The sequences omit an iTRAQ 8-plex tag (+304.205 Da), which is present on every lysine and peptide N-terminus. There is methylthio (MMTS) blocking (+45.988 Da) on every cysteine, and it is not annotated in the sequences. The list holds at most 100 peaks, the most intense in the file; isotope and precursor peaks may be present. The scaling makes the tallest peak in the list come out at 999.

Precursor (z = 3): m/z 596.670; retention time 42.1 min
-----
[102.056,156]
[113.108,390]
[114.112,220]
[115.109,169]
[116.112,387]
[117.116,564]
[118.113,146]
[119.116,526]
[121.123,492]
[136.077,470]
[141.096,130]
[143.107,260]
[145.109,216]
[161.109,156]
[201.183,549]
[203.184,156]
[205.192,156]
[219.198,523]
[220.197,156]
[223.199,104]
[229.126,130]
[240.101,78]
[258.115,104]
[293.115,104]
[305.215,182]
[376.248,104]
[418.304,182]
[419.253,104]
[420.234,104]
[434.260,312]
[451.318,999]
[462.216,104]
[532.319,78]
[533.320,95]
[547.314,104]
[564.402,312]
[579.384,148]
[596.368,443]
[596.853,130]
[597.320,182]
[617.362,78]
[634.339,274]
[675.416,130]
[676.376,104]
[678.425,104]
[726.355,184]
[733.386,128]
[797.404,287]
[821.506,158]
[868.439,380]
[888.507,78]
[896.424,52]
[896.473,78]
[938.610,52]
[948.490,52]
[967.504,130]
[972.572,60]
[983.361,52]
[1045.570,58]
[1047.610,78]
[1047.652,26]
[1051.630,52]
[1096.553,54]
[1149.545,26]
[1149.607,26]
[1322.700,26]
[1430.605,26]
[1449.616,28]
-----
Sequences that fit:
1. EYEAAVEQLK (99%)
PTMs: only the fixed ones | Molecular formula: C66[13C]14H130N18[15N]2O25 | Theoretical neutral mass: 1786.9926 Da | Intensity explained: 51% | Bonds covered: 8 of 9 | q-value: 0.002 | Residues whose order the peaks leave open: Y2-E3
What each peak is: 102.06 is immonium E; 113.11 is tag reporter; 114.11 is tag reporter; 115.11 is tag reporter; 116.11 is tag reporter; 117.12 is tag reporter; 118.11 is tag reporter; 119.12 is tag reporter; 121.12 is tag reporter; 136.08 is immonium Y; 305.22 is intact tag; 434.26 is b1; 451.32 is y1; 564.40 is y2; 726.36 is b3; 797.40 is b4; 821.51 is y4; 868.44 is b5; 967.50 is b6; 1096.55 is b7

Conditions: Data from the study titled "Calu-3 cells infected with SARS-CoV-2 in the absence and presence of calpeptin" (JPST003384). Organism(s): Homo sapiens. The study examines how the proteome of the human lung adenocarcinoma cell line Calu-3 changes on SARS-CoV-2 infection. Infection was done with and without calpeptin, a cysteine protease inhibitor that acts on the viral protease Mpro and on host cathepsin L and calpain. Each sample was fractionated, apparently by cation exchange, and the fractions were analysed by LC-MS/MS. Cell lysate proteins digested and fractionated (apparently cation exchange, CEX fractions); 85 min LC gradient on a TripleTOF 5600. Conditions of this sample: strain: Calu-3; material: cells. Cleavage enzyme: trypsin. Spectra were acquired on TripleTOF 5600.